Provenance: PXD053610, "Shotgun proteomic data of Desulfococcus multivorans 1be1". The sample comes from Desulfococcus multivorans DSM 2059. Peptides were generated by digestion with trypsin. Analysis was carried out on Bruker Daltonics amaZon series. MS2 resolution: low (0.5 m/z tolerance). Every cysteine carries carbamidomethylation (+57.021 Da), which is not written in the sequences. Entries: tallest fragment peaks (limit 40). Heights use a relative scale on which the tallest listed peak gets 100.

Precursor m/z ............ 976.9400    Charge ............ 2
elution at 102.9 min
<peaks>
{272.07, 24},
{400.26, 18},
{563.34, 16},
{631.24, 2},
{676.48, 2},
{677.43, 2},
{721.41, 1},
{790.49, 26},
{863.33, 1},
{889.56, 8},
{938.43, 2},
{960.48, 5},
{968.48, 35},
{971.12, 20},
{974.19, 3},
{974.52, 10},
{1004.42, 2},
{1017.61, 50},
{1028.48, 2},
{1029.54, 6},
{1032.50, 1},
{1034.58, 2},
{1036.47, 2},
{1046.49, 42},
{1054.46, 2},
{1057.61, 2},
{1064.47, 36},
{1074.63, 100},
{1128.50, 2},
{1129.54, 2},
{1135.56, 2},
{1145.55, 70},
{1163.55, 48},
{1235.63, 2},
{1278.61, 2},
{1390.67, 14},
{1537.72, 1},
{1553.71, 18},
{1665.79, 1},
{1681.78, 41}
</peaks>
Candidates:
1. ANTMMVACGGAVNIYQPR [98%]
Error: -21.1 ppm; Intensity explained: 84%; Backbone bonds with an ion: 9 of 17; Observed mass: 1951.865 Da
Peak assignments:
<peaks>
{272.07, 24} y2,
{400.26, 18} y3,
{563.34, 16} y4,
{631.24, 2} unknown,
{676.48, 2} y5,
{677.43, 2} unknown,
{721.41, 1} unknown,
{790.49, 26} y6,
{863.33, 1} unknown,
{889.56, 8} y7,
{938.43, 2} unknown,
{960.48, 5} y8,
{968.48, 35} unknown,
{971.12, 20} unknown,
{974.19, 3} unknown,
{974.52, 10} unknown,
{1004.42, 2} unknown,
{1017.61, 50} y9,
{1028.48, 2} unknown,
{1029.54, 6} unknown,
{1032.50, 1} unknown,
{1034.58, 2} unknown,
{1036.47, 2} unknown,
{1046.49, 42} b11-H2O,
{1054.46, 2} unknown,
{1057.61, 2} y10-NH3,
{1064.47, 36} b11,
{1074.63, 100} y10,
{1128.50, 2} unknown,
{1129.54, 2} unknown,
{1135.56, 2} a12,
{1145.55, 70} b12-H2O,
{1163.55, 48} b12,
{1235.63, 2} unknown,
{1278.61, 2} unknown,
{1390.67, 14} b14,
{1537.72, 1} unknown,
{1553.71, 18} b15,
{1665.79, 1} unknown,
{1681.78, 41} b16
</peaks>